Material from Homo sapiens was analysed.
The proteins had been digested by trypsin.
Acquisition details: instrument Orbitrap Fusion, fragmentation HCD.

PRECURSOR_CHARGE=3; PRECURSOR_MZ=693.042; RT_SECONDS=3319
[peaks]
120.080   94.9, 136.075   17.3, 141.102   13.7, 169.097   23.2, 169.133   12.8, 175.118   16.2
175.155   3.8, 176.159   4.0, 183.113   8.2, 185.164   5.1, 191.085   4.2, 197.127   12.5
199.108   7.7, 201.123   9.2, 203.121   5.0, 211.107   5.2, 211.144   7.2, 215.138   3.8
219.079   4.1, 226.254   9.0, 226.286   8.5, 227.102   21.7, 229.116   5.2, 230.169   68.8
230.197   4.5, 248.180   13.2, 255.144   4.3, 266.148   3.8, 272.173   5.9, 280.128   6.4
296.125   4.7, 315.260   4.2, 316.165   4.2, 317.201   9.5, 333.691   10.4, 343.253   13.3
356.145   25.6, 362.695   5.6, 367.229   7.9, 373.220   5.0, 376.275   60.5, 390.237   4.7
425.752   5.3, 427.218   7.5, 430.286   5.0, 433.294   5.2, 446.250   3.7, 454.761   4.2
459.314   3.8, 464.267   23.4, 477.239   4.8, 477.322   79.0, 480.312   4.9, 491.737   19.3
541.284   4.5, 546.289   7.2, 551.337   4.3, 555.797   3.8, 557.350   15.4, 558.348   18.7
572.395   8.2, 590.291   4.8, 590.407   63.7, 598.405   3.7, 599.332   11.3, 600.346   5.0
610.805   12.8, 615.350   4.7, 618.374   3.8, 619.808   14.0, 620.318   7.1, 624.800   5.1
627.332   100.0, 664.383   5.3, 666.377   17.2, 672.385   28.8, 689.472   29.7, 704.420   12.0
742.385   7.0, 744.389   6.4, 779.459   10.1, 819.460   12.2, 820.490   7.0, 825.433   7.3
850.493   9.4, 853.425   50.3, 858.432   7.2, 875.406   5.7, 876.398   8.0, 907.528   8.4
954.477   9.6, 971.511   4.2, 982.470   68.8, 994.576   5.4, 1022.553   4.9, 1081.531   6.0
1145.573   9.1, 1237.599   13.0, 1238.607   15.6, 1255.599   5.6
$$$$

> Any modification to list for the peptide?
Yes - a TMT 6/10/11-plex tag on the N-terminus.

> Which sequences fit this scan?
(tmt)-ISQNFLSSINEEITPR - 99%

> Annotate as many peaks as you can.
120.080 (immonium F); 175.118 (y1); 230.169 (whole tag); 255.144 (y2-NH3); 272.173 (y2); 315.260 (a1); 343.253 (b1); 373.220 (y3); 430.286 (b2); 558.348 (b3); 615.350 (y5); 672.385 (b4); 744.389 (y6); 819.460 (b5); 858.432 (y7); 954.477 (y8-NH3); 971.511 (y8); 1145.573 (y10)

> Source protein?
Breakpoint cluster region protein (BCR, P11274), residues 680 to 695.

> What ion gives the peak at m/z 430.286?
The annotation at m/z 430.286 is b2, which stands for the first 2 residues (IS), charge 1+.